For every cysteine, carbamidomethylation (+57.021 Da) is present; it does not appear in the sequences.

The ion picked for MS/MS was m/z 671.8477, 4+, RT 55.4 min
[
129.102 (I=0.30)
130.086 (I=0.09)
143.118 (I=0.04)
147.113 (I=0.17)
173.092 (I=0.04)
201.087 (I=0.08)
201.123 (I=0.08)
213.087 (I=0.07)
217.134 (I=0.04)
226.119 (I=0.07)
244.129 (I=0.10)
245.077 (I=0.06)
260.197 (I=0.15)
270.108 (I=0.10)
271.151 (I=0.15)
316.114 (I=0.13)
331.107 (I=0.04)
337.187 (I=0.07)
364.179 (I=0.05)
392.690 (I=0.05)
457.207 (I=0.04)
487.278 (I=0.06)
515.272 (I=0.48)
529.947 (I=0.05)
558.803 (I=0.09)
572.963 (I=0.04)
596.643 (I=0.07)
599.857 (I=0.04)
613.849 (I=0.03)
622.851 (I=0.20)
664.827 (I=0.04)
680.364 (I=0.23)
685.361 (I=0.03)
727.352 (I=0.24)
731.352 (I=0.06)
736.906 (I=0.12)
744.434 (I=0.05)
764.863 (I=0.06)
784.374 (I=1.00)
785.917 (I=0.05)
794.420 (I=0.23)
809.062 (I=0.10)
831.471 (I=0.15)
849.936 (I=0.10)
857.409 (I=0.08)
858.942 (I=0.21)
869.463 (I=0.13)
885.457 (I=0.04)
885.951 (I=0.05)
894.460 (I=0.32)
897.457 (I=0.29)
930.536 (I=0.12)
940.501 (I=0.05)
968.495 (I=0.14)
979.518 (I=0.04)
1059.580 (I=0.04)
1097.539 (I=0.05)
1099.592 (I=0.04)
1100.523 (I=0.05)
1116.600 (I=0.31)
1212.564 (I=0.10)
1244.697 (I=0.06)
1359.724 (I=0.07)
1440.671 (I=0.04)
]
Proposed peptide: [Carbamyl]-ARPFPDGLAEDIDKGEVSARQELK
Estimated confidence: 99%
Modifications: carbamylation on the N-terminus
Mass error: +1.9 ppm
Organism: Homo sapiens
Residues whose order the peaks leave open: A1-R2, P3-F4, P5-D6, A19-E22
Fragment matches:
y1+	147.113
y2+	260.197
y6+	744.434
y7+	831.471
y8+	930.536
y9+	1059.580
y10+	1116.600
y10++	558.803
y11+	1244.697
y11++	622.851
y12+	1359.724
y12++	680.364
y13++	736.906
y14++	794.420
y14+++	529.947
y15++	858.942
y15+++	572.963
y16++	894.460
y16+++	596.643
y18++	979.518
b2+	271.151
b4+	515.272
b6+	727.352
b6++	364.179
b7+	784.374
b7++	392.690
b8+	897.457
b9+	968.495
b10+	1097.539
b11+	1212.564
b13+	1440.671
b22+++	809.062
y1-H2O+	129.102
y1-NH3+	130.086
y11-H2O++	613.849
y15-H2O++	849.936
y16-H2O++	885.457
y16-NH3++	885.951
a4+	487.278
a8+	869.463
a9+	940.501
AE-CO internal	173.092
AE internal	201.087
PD internal	213.087
DK internal	244.129
ED internal	245.077
PDG internal	270.108
AED internal	316.114
PFPD internal	457.207

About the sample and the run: Derived from Homo sapiens. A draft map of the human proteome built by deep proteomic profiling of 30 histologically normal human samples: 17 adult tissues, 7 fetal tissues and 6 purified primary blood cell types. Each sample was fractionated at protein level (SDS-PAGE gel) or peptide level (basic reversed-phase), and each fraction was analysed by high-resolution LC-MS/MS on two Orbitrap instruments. Sample details: clinical group: histologically normal; time: adult; material: natural killer cells; extract: basic reversed-phase peptide fractionation; method: basic reversed-phase fractionation, LTQ Orbitrap Elite; fraction: 26. The digestion used trypsin. The peptide ions were fragmented by HCD.